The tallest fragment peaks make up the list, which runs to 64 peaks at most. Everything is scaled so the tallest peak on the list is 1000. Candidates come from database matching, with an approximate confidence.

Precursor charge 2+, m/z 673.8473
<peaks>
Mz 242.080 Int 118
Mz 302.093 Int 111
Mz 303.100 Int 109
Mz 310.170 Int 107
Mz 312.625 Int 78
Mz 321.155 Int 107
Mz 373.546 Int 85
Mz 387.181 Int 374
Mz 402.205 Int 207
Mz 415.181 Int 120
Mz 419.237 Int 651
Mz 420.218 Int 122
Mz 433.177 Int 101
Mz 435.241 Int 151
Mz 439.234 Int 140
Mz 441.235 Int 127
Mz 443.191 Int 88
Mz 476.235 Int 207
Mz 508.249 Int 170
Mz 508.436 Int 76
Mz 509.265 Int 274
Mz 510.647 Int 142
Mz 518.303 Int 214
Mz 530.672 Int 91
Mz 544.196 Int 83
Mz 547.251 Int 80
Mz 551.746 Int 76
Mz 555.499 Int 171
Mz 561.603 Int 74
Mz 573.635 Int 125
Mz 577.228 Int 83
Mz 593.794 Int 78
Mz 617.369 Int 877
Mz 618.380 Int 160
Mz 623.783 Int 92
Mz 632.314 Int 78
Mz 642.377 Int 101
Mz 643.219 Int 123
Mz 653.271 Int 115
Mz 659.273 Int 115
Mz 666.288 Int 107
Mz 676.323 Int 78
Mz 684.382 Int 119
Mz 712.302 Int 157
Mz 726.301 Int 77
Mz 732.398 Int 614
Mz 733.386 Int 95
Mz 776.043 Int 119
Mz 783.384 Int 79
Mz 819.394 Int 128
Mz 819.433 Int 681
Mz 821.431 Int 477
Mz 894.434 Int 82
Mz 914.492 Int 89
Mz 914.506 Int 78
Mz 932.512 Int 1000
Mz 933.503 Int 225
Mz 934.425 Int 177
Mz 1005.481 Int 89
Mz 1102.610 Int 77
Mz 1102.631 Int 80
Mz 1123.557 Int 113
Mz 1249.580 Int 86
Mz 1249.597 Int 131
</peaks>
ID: DEGLLSDVVPFR (secure)
Molecular formula: C60H95N15O20 | Precursor error: -5.7 ppm | Bonds covered: 8 of 11 | Cleavage: one end was not made by the enzyme | Order not shown by the fragments: D1-E2, P10-R12
Fragment ions: {"b3": 302.09, "y3-NH3": 402.21, "b4": 415.18, "y3": 419.24, "y4": 518.30, "y5": 617.37, "b7-H2O": 712.30, "y6": 732.40, "y7": 819.43, "y8-H2O": 914.51, "y8": 932.51, "y10": 1102.63}

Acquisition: Experimental condition: organism: Macaca fascicularis; material: sperm. The protease used was trypsin. Spectra were acquired on timsTOF Pro.